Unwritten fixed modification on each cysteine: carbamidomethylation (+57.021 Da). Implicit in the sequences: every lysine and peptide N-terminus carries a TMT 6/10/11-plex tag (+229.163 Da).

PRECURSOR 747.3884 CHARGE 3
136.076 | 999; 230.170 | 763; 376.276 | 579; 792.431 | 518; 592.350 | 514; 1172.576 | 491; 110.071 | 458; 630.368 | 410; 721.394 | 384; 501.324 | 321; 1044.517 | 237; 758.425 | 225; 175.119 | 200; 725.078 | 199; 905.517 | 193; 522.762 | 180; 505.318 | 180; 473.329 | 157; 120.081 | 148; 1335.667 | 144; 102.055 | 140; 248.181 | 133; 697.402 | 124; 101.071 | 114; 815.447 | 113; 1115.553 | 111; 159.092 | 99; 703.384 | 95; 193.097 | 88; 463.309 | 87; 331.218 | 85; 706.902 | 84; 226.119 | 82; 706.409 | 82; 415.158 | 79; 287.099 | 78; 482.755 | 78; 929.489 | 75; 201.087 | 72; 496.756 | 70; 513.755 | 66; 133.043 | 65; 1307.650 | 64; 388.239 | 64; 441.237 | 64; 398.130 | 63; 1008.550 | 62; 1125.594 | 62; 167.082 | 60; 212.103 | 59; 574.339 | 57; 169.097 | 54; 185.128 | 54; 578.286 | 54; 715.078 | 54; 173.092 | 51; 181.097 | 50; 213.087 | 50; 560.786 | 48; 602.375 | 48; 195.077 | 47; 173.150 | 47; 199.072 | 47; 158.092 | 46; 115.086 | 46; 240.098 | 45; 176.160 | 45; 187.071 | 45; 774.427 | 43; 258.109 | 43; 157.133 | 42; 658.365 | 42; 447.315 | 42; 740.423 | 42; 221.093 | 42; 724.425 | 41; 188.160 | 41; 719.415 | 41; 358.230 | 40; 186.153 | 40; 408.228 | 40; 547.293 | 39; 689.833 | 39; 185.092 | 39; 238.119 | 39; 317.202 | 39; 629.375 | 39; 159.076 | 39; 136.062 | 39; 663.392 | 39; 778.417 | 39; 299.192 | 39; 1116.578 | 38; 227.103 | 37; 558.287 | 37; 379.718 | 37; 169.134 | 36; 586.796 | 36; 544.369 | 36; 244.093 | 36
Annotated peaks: y1+ at 376.276; y2+ at 505.318; y3+ at 592.350; y4+ at 721.394; y5+ at 792.431; y6+ at 905.517; y8+ at 1125.594; b1+ at 331.218; b2+ at 388.239; b3+ at 501.324; b4+ at 630.368; b5+ at 758.425; b6+ at 815.447; b7+ at 929.489; b8+ at 1044.517; b9+ at 1115.553; b10+ at 1172.576; y3-H2O+ at 574.339; y4-H2O+ at 703.384; y5-H2O+ at 774.427; a3+ at 473.329; a4+ at 602.375; internal-LA-CO at 157.133; internal-DA-CO at 159.076; internal-AE-CO at 173.092; internal-LA at 185.128; internal-DA at 187.071; internal-GY-CO at 193.097; internal-AE at 201.087; internal-GY at 221.093; internal-EQ-H2O at 240.098; internal-DAG at 244.093; internal-EQ at 258.109; internal-GND at 287.099; internal-QGND at 415.158; Q immonium at 101.071; E immonium at 102.055; Y immonium at 136.076; tag ion at 230.170
Interpretation: TGLEQGNDAGYLAESEK
Estimated confidence: 0.99
Modified residues: only the fixed ones
Chemical formula: C90[13C]8H156N22[15N]2O35
Calculated monoisotopic mass: 2239.1374 Da
Mass error: +2.7 ppm
Explained intensity: 64%
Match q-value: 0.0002
Source protein: Trifunctional enzyme subunit alpha, mitochondrial (Hadha, Q64428)
Residues: 310-326
Measured neutral mass: 2239.143 Da
Order not fixed by the main ion series: none

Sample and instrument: The sample comes from Rattus norvegicus. Proteolysis was carried out with trypsin. Acquisition instrument: LTQ Orbitrap Elite.